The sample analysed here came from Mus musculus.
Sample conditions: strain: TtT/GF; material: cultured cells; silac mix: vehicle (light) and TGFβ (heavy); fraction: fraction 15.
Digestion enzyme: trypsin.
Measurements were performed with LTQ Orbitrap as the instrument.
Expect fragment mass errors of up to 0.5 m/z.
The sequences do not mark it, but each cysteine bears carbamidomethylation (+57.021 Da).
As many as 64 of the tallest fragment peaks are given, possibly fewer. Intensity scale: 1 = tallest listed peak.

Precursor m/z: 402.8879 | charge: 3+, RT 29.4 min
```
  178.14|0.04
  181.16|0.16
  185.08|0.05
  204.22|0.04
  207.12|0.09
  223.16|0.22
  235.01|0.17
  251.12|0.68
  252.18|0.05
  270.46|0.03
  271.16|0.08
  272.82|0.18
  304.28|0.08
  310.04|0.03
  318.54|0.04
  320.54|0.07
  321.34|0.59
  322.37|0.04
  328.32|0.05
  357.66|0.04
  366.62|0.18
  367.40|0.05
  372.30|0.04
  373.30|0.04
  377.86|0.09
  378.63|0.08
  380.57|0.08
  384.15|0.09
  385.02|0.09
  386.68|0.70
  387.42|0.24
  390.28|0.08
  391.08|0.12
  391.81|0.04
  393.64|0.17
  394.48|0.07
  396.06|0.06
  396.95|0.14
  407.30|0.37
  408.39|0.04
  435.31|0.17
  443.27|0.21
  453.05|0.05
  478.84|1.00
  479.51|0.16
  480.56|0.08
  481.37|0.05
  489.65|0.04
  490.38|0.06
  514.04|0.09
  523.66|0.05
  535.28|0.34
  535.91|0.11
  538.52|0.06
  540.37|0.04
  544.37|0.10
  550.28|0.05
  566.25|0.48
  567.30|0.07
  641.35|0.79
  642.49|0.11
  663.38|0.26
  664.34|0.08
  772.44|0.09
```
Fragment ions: 181.16 y1 +R(+6.02) | 407.30 y3 +PE | 544.37 y4 +H | 272.82 y4^2 | 641.35 y5 +P | 321.34 y5^2 | 772.44 y6 +M | 386.68 y6^2 | 443.27 y7^2 +L | 478.84 y8^2 +A | 535.28 y9^2 +L | 251.12 b2 +HL | 435.31 b4 +AL | 566.25 b5 +M | 663.38 b6 +P | 514.04 b9^2 +HPE | 377.86 y6-H2O^2 | 304.28 b3-H2O | 223.16 a2 | 396.95 precursor-H2O^3 | 408.39 y3 isotope | 567.30 b5 isotope | 642.49 y5 isotope | 664.34 b6 isotope
Match: HLALMPHPER(+6.02)
Chance of being right: 99%
Lower-ranked matches: none
Modifications: a heavy SILAC label on R10 | Monoisotopic mass: 1205.6435 Da | Explained intensity: 70% | Backbone bonds with an ion: 8 of 9 | Species: Mus musculus | Observed mass: 1205.642 Da